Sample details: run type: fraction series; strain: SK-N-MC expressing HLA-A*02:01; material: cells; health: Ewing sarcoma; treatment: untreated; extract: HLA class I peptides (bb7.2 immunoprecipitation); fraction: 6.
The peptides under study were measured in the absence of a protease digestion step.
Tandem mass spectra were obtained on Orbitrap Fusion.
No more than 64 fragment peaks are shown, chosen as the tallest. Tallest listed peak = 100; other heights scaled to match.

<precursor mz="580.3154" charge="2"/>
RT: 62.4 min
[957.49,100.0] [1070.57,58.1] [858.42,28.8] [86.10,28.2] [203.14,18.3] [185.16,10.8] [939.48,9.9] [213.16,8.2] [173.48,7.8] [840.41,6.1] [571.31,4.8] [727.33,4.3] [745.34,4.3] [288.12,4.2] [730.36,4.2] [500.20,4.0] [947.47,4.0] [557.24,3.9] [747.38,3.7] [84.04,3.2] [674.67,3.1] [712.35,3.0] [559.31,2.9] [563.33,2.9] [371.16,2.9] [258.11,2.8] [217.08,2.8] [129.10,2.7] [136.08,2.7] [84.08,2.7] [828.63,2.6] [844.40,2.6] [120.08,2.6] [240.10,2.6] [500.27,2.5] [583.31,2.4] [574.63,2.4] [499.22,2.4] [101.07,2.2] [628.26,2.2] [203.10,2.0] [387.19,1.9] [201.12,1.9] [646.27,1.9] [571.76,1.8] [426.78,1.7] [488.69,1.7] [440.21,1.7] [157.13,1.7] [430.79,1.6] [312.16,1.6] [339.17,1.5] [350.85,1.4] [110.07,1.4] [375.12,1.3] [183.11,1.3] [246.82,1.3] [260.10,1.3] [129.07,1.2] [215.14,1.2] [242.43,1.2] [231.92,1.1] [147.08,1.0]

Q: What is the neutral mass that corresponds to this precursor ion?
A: 1158.616 Da = 2 × (m/z − 1.00728).

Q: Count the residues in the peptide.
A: Peptide length = 11 residues.

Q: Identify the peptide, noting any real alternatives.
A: VISEATEQVLA
Confidence in the match: 0.99
Alternative assignments: nothing close

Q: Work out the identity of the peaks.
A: 957.49 b9, 1070.57 b10, 858.42 b8, 86.10 imm. L/I, 203.14 y2, 185.16 a2, 939.48 b9-H2O, 213.16 b2, 840.41 b8-H2O, 571.31 prec-H2O++, 288.12 int(SEA), 730.36 b7, 947.47 y9, 84.04 imm. E-H2O, 712.35 b7-H2O, 559.31 y5, 258.11 int(EQ), 217.08 int(SE), 240.10 int(EQ-H2O), 500.27 b5, 583.31 b6-H2O, 101.07 imm. Q, 201.12 int(IS), 183.11 int(IS-H2O)

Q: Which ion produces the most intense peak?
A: m/z 957.49: b9, the first 9 residues (VISEATEQV), charge 1+.

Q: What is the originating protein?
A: A-kinase anchor protein 1, mitochondrial (AKAP1, Q92667), residues 355 to 365.